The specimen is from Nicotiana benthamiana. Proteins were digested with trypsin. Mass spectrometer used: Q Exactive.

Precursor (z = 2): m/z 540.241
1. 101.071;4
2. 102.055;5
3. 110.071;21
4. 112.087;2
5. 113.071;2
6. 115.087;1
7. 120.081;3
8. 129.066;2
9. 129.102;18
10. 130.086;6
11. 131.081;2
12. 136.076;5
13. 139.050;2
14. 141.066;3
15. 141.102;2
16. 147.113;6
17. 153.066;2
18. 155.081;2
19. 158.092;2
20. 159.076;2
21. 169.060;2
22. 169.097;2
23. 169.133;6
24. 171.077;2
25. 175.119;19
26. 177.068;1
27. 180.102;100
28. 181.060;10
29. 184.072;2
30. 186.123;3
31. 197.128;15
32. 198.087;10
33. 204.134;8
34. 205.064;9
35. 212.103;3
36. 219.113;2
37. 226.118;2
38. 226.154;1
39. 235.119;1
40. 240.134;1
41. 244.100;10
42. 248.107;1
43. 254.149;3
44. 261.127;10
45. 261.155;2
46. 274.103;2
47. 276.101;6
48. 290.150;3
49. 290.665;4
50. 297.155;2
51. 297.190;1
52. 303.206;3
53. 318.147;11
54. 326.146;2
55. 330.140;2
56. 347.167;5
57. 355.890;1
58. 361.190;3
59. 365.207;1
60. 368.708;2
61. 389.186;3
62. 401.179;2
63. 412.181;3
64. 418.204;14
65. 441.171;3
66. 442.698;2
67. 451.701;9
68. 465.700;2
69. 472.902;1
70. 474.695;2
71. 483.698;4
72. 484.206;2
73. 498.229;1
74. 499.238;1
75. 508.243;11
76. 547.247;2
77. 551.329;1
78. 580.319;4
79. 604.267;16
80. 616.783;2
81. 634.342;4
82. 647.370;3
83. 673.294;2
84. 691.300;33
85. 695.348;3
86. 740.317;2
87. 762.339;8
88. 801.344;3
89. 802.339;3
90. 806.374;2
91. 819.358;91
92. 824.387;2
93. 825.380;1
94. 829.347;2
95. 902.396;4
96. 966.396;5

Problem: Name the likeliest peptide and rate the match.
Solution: LM(ox)GASGEAGDR [very high]

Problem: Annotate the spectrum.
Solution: imm E at 102.055, imm R-NH3 at 112.087, y1-NH3 at 158.092, y1 at 175.119, b2-CH4SO at 197.128, b3-CH4SO at 254.149, b2 at 261.127, internal-SGE at 274.103, internal-M(ox)GA at 276.101, b3 at 318.147, y3-NH3 at 330.140, y3 at 347.167, a4 at 361.190, b4 at 389.186, y4-NH3 at 401.179, y4 at 418.204, y10-CH4SO²⁺ at 451.701, y10-H2O²⁺ at 474.695, y10²⁺ at 483.698, prec-CH4SO²⁺ at 508.243, y5 at 547.247, y6 at 604.267, y7-H2O at 673.294, y7 at 691.300, y8 at 762.339, y9-H2O at 801.344, y9-NH3 at 802.339, y9 at 819.358, y10-CH4SO at 902.396, y10 at 966.396

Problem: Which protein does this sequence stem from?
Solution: Proteasome subunit beta (LOC104231763, A0A1U7X0C8, Nicotiana sylvestris), residues 43 to 53 (not unique: other genes encoding it, 1).

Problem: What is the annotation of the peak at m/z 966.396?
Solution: The ion observed at m/z 966.396 is y10. It represents the last 10 residues (MGASGEAGDR), charge 1+.

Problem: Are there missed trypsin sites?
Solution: No.